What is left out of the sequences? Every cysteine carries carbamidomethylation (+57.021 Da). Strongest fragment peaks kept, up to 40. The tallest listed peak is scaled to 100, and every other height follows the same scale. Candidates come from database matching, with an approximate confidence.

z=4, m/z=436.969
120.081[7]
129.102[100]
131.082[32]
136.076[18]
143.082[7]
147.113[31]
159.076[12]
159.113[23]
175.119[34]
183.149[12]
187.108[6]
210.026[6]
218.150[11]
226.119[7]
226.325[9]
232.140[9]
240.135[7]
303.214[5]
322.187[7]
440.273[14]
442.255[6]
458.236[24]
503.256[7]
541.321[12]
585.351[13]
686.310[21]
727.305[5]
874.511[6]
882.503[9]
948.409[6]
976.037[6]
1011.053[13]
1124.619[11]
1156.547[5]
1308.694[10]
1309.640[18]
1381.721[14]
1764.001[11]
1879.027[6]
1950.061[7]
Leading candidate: PINKSEKPESCDNVK (weak)
Observed mass: 1743.847 Da
Peak assignments: y1-H2O at 129.102, y1 at 147.113, a2 at 183.149, y8 at 948.409

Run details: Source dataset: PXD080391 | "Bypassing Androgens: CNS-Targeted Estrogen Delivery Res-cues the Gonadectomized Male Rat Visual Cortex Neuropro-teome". The sample was sourced from Rattus norvegicus. Digestion was done with trypsin. Spectra from Orbitrap Exploris 480.